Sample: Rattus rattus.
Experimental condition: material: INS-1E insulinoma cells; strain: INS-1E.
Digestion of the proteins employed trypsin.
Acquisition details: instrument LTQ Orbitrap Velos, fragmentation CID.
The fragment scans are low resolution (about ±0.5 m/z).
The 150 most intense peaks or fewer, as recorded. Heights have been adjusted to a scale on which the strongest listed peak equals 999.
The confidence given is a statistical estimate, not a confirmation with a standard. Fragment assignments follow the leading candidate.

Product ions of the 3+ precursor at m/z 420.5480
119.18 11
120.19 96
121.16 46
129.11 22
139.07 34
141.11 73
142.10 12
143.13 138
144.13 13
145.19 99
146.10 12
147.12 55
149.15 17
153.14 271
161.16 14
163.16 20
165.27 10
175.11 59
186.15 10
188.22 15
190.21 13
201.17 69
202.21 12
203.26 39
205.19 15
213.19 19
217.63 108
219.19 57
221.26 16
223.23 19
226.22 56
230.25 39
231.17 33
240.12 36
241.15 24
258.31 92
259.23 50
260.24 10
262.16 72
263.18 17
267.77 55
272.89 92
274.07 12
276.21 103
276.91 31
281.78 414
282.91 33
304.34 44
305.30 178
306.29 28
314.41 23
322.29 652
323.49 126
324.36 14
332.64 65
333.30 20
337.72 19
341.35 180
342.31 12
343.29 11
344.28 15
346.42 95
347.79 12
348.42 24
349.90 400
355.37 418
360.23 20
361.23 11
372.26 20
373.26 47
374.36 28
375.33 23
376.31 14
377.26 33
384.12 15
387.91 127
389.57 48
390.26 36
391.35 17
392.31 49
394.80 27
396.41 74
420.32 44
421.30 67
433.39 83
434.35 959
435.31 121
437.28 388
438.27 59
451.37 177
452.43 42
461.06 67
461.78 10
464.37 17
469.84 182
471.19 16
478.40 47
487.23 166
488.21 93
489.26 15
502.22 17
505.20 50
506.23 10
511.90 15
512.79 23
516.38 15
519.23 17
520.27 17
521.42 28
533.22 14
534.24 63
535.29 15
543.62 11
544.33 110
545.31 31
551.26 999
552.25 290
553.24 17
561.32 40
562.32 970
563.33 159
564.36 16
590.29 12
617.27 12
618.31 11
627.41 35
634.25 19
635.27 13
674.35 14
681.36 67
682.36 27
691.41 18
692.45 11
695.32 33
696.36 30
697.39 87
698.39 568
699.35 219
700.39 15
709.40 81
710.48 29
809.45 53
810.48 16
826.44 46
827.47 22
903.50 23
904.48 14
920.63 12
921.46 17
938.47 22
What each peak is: y1 175.11, y2 322.29, y3 437.28, y4 551.26, y4(2+) 276.21, y5 698.39, y5(2+) 349.90, y6 826.44, b1 434.35, b2 562.32, b2(2+) 281.78, b3 709.40, b3(2+) 355.37, b5 938.47, b5(2+) 469.84, y2-NH3 305.30, b2-H2O 544.33, b1 13C 435.31, y3 13C 438.27, y4 13C 552.25, b2 13C 563.33, y5 13C 699.35, b3 13C 710.48, y6 13C 827.47
Putative peptide: (+304.21)-EQFNDFR
Estimated confidence: very strong, 99%
Formula: C49[13C]7H82N15[15N]O17; Calculated monoisotopic mass: 1258.6249 Da; Matched intensity: 60%; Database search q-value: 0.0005; Protein match: Reticulocalbin-1 (Rcn1, D3ZUB0); Position in protein: 244-250; Neutral mass: 1258.622 Da